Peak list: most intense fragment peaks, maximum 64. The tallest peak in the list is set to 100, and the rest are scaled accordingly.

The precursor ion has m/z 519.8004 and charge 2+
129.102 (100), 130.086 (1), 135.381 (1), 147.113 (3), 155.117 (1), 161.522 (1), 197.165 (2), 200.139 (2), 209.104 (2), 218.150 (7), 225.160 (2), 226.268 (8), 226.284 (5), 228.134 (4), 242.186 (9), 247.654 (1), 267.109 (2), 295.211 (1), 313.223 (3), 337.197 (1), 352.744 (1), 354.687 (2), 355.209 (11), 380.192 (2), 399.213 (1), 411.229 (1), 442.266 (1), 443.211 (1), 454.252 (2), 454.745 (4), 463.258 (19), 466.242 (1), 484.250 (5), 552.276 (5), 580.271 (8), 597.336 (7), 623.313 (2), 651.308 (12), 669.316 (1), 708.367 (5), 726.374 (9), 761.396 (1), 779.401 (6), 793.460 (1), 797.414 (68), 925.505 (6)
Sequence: LKAEIEHAK
Chance of being right: 99%
Mods: none
Molecular formula: C46H79N13O14
Calculated monoisotopic mass: 1037.5869 Da
Cleavages seen: 8 of 8
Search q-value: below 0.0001
Observed mass: 1037.586 Da
Residues the ladder does not order: none
Fragment matches:
129.102 100 y_1-H2O
130.086 1 y_1-NH3
135.381 1 unassigned
147.113 3 y_1
155.117 1 unassigned
161.522 1 unassigned
197.165 2 unassigned
200.139 2 y_2-H2O
209.104 2 int(HA)
218.150 7 y_2
225.160 2 b_2-NH3
226.268 8 unassigned
226.284 5 unassigned
228.134 4 unassigned
242.186 9 b_2
247.654 1 unassigned
267.109 2 int(EH)
295.211 1 b_3-H2O
313.223 3 b_3
337.197 1 y_3-H2O
352.744 1 unassigned
354.687 2 y_6-H2O^2+
355.209 11 y_3
380.192 2 int(IEH)
399.213 1 y_7^2+
411.229 1 b_7^2+
442.266 1 b_4
443.211 1 int(AEIE)
454.252 2 y_8-H2O^2+
454.745 4 y_8-NH3^2+
463.258 19 y_8^2+
466.242 1 y_4-H2O
484.250 5 y_4
552.276 5 unassigned
580.271 8 unassigned
597.336 7 y_5
623.313 2 unassigned
651.308 12 unassigned
669.316 1 unassigned
708.367 5 y_6-H2O
726.374 9 y_6
761.396 1 unassigned
779.401 6 y_7-H2O
793.460 1 unassigned
797.414 68 y_7
925.505 6 y_8

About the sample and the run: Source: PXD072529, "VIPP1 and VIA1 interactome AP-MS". Species in the dataset: Synechocystis sp. PCC 6803 and Chlamydomonas reinhardtii. Recorded for this sample: extract: co-immunoprecipitation eluate, in-gel trypsin digest. Protein cleavage by trypsin. The spectra were recorded with HCD fragmentation.